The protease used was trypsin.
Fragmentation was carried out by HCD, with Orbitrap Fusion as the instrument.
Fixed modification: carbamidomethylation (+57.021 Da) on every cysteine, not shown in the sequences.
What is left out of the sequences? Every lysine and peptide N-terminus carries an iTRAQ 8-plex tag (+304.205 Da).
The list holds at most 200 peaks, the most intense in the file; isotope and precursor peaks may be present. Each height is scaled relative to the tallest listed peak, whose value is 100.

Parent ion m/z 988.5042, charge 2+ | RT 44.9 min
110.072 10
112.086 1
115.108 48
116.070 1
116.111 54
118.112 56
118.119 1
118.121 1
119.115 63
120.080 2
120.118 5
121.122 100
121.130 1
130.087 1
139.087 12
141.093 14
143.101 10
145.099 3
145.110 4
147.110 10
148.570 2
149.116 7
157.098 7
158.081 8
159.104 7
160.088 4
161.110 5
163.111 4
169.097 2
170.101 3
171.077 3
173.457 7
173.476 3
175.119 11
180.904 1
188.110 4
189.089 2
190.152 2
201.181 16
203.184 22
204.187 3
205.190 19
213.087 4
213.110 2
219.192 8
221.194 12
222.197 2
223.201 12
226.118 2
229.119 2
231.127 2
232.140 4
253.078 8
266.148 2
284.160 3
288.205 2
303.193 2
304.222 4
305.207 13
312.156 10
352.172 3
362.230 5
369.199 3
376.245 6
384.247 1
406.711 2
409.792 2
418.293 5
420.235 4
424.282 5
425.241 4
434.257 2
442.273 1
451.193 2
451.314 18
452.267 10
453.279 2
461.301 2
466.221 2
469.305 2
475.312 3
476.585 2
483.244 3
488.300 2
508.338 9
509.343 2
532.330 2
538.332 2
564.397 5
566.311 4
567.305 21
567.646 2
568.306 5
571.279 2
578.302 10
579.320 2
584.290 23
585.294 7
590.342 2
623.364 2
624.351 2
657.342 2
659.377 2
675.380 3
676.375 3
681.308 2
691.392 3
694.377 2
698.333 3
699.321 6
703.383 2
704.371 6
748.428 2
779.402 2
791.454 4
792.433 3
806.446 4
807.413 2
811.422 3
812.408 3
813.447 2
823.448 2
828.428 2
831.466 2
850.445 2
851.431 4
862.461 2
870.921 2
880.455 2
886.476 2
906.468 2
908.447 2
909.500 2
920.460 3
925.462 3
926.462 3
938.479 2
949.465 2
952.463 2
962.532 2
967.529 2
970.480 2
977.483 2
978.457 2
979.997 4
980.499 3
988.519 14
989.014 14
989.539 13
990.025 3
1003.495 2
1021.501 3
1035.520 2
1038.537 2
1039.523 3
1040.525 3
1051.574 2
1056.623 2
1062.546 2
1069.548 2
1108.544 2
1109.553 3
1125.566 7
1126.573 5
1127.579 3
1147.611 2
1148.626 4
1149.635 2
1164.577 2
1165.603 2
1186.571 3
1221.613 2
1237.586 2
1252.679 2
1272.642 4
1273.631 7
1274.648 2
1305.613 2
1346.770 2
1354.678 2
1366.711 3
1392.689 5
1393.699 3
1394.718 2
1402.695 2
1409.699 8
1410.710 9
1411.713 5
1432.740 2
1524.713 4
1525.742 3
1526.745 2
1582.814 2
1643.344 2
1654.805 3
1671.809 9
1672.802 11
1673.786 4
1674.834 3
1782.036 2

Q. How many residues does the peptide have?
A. Residue count: 14.

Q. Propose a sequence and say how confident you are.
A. FN(deam)HFSLNLNTNHGR, secure, 99%

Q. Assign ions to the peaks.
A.
* 110.072 = imm(H)
* 112.086 = imm(R-NH3)
* 115.108 = reporter ion
* 116.111 = reporter ion
* 118.112 = reporter ion
* 118.119 = reporter ion
* 118.121 = reporter ion
* 119.115 = reporter ion
* 120.118 = reporter ion
* 121.122 = reporter ion
* 175.119 = y1
* 232.140 = y2
* 352.172 = y3-NH3
* 369.199 = y3
* 424.282 = a1
* 466.221 = y4-NH3
* 483.244 = y4
* 567.305 = b2
* 568.306 = b2 13C
* 584.290 = y5
* 585.294 = y5 13C
* 676.375 = a3
* 681.308 = y6-NH3
* 698.333 = y6
* 704.371 = b3
* 811.422 = y7
* 851.431 = b4
* 908.447 = y8-NH3
* 920.460 = b5-H2O
* 925.462 = y8
* 926.462 = y8 13C
* 938.479 = b5
* 979.997 = p-NH3²⁺
* 980.499 = p-NH3²⁺ 13C
* 1021.501 = y9-NH3
* 1038.537 = y9
* 1108.544 = y10-NH3
* 1125.566 = y10
* 1126.573 = y10 13C
* 1127.579 = y10 13C2
* 1165.603 = b7
* 1272.642 = y11
* 1392.689 = y12-NH3
* 1393.699 = y12-NH3 13C
* 1409.699 = y12
* 1410.710 = y12 13C
* 1411.713 = y12 13C2
* 1524.713 = y13

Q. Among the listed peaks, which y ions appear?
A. y1, y2, y3, y4, y5, y6, y7, y8, y9, y10, y11, y12 and y13.

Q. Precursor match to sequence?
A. Referenced to the computed m/z of 988.5056, the error is -1.4 ppm.

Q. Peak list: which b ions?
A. b2, b3, b4, b5 and b7.

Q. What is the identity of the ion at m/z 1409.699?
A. m/z 1409.699 represents y12, namely the last 12 residues (HFSLNLNTNHGR), charge 1+.